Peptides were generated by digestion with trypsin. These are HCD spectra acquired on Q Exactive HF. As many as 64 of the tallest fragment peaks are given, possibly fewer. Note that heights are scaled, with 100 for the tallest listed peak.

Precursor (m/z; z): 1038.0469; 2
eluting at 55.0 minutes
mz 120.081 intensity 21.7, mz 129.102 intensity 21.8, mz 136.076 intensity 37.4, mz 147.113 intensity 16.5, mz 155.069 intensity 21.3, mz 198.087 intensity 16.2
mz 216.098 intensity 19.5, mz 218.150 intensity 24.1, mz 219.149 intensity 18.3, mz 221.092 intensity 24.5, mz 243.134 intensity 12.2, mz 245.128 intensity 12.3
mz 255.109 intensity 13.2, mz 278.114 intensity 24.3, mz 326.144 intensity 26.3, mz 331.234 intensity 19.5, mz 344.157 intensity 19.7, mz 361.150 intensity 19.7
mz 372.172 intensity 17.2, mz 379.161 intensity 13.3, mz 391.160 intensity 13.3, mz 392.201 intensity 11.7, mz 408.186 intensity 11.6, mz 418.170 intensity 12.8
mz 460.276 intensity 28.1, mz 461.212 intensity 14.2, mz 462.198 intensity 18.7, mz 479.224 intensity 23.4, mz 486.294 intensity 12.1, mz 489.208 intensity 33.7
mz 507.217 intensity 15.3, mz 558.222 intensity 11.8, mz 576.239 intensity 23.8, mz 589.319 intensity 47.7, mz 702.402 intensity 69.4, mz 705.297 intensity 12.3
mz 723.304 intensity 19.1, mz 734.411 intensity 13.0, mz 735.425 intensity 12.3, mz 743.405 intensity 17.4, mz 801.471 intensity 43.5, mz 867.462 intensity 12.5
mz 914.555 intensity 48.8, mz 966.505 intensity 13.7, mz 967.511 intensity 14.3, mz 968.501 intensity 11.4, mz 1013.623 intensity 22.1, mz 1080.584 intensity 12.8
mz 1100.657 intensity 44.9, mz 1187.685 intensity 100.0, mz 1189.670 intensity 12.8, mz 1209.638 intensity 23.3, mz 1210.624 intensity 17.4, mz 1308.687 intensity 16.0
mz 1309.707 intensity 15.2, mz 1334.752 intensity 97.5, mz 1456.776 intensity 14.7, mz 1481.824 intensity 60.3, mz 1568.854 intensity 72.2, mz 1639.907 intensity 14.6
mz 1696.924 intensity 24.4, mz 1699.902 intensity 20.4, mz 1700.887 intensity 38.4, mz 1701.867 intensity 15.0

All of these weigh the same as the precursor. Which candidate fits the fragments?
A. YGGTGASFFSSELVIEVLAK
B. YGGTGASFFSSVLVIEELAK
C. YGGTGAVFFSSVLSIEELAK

Candidate B.

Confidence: 90%
Explained peaks: 147.113 (y1) | 218.150 (y2) | 331.234 (y3) | 460.276 (y4) | 589.319 (y5) | 702.402 (y6) | 801.471 (y7) | 914.555 (y8) | 1013.623 (y9) | 1100.657 (y10) | 1187.685 (y11) | 1334.752 (y12) | 1481.824 (y13) | 1568.854 (y14) | 1639.907 (y15) | 1696.924 (y16) | 221.092 (b2) | 278.114 (b3) | 379.161 (b4) | 507.217 (b6) | 129.102 (y1-H2O) | 361.150 (b4-H2O) | 418.170 (b5-H2O) | 489.208 (b6-H2O) | 576.239 (b7-H2O) | 723.304 (b8-H2O) | 479.224 (a6) | 198.087 (int(GGT-H2O)) | 216.098 (int(GGT)) | 243.134 (int(IE)) | 120.081 (Imm-F) | 136.076 (Imm-Y)